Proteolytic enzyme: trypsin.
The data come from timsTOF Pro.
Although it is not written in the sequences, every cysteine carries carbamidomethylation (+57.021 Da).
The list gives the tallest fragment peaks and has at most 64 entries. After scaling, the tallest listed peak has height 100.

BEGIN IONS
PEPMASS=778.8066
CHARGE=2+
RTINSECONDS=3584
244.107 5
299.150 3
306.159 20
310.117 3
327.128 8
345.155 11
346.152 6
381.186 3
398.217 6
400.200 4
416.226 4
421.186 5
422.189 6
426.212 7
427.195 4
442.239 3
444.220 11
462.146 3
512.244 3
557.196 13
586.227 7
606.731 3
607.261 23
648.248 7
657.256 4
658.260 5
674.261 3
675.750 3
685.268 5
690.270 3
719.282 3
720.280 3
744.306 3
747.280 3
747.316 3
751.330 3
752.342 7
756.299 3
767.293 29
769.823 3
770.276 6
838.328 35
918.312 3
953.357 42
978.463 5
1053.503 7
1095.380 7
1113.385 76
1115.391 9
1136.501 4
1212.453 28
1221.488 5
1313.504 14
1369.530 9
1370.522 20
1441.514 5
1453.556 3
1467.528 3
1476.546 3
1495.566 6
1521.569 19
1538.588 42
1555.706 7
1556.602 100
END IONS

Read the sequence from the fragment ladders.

With a charge of 2+, the precursor at m/z 778.8066 amounts to 1555.599 Da as a neutral molecule.

Take water plus a proton (19.018) as the start and read the y series from the C-terminus:
y2 306.159: +287.141 = a gap that fits M + R, or T + W (order open)
y3 421.186: +115.027 = D
y4 607.261: +186.075 = W
y5 767.293: +160.032 = C(+57.02)
y6 838.328: +71.035 = A
y7 953.357: +115.029 = D
y8 1113.385: +160.028 = C(+57.02)
y9 1212.453: +99.068 = V
y10 1313.504: +101.051 = T
y11 1370.522: +57.018 = G
MH+ - last y ion: 186.08 = W

b series, read from the N-terminus, beginning at a proton (1.007):
b2 244.107: +243.100 = a gap that fits D + Q, or E + N, or G + W (order open)
b3 345.155: +101.048 = T
b4 444.220: +99.065 = V
b6 719.282: +275.062 = a gap that fits C(+57.02) + D (order open)

That gives WGTVCDACWD<287.141>; these steps do not settle the rest.

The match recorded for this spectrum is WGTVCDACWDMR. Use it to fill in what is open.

287.141 Da is MR, whose residues add up to 287.142.
The peptide's calculated mass is 1555.601 Da.

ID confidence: 99%
Ion assignments:
244.107,b2
306.159,y2
345.155,b3
416.226,a4
421.186,y3
426.212,b4-18
444.220,b4
462.146,int(CWD)
557.196,y8(2+)
606.731,y9(2+)
607.261,y4
648.248,y10-18(2+)
657.256,y10(2+)
719.282,b6
767.293,y5
838.328,y6
953.357,y7
1095.380,y8-18
1113.385,y8
1212.453,y9
1313.504,y10
1370.522,y11
1556.602,p